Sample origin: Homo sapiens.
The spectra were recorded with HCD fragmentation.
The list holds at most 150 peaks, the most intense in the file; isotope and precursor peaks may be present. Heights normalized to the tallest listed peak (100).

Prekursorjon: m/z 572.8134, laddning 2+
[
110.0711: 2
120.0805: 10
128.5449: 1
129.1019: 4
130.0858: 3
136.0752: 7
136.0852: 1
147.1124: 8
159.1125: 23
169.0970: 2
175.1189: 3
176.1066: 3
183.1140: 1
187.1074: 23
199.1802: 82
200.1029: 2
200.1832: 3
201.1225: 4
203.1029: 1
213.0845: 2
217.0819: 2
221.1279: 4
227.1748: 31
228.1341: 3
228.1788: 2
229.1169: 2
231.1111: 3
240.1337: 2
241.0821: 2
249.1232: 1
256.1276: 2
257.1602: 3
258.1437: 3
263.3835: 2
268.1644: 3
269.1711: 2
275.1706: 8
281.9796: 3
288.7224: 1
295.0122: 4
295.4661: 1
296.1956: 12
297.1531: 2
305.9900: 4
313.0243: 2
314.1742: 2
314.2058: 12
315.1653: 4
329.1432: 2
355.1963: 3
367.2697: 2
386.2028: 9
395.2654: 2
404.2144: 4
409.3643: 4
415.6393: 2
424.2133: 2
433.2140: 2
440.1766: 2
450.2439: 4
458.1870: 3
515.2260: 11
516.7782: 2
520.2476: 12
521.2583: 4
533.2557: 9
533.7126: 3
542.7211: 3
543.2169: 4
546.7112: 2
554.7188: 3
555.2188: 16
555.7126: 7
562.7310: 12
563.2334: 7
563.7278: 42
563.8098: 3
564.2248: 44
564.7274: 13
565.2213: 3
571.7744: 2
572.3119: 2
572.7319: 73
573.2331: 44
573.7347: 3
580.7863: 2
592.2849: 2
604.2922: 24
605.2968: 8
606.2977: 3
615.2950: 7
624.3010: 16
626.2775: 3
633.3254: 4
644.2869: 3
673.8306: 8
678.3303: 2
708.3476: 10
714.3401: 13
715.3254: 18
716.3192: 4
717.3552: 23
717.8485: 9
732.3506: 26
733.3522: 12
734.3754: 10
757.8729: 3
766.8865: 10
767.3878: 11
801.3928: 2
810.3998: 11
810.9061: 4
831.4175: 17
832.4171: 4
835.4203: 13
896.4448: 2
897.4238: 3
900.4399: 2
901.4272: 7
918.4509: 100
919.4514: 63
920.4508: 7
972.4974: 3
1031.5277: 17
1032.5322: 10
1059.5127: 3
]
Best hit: ILSVQAEEQK [very high, 99%]
PTMs: none
Molecular formula: C49H85N13O18
Bond coverage: 9 of 9
Source protein: Myc proto-oncogene protein (MYC, P01106)
Taxon: Homo sapiens
Order taken from the database: none
Peak annotations:
918.4509  y8
199.1802  a2
919.4514  y8 13C
227.1748  b2
732.3506  y6
604.2922  y5
187.1074  internal-SV
159.1125  internal-SV-CO
715.3254  y6-NH3
831.4175  y7
1031.5277  y9
714.3401  y6-H2O
296.1956  b3-H2O
733.3522  y6 13C
314.2058  b3
1032.5322  y9 13C
533.2557  y4
386.2028  y3-H2O
605.2968  y5 13C
147.1124  y1
275.1706  y2
920.4508  y8 13C2
901.4272  y8-NH3
404.2144  y3
201.1225  internal-LS
832.4171  y7 13C
129.1019  y1-H2O
315.1653  internal-SVQ
563.8098  precursor-H2O++
458.1870  internal-QAEE
257.1602  y2-H2O
606.2977  y5 13C2
200.1832  a2 13C
130.0858  y1-NH3
258.1437  y2-NH3
228.1341  internal-VQ
169.0970  internal-SV-H2O
228.1788  b2 13C
297.1531  internal-SVQ-H2O
395.2654  b4-H2O
900.4399  y8-H2O
329.1432  internal-QAE
200.1029  internal-QA
183.1140  internal-LS-H2O